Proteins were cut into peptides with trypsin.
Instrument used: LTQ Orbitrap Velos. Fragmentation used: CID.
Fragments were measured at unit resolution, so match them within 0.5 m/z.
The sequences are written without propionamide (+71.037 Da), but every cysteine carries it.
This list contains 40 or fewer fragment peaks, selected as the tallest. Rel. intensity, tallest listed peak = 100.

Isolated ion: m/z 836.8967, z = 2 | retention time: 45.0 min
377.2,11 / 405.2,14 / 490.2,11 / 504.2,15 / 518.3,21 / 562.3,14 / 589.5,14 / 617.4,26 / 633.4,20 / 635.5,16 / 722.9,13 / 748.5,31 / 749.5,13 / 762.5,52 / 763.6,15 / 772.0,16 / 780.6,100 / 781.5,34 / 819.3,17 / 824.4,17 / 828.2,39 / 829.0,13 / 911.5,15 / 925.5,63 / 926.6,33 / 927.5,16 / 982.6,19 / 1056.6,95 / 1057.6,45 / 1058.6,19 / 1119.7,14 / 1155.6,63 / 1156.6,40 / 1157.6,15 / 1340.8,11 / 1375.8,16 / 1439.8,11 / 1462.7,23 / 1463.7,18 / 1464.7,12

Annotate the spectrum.
562.3 is y5, 633.4 is y6 +A, 762.5 is y7 +E, 925.5 is y8 +Y, 1056.6 is y9 +M, 1155.6 is y10 +V, 1375.8 is y12 +GY, 1462.7 is y13 +S, 780.6 is y14++ +P, 518.3 is b5, 617.4 is b6 +V, 748.5 is b7 +M, 911.5 is b8 +Y, 1340.8 is b12, 1439.8 is b13 +V, 722.9 is y13-H2O++, 589.5 is a6, 828.2 is p-H2O++, 749.5 is b7 isotope, 763.6 is y7 isotope, 926.6 is y8 isotope, 1057.6 is y9 isotope, 1156.6 is y10 isotope, 1463.7 is y13 isotope

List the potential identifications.
1. LPSGYVMYEANDVSK (0.99)

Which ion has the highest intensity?
The peak at m/z 780.6 is the ion y14++, which here means the last 14 residues (PSGYVMYEANDVSK), charge 2+.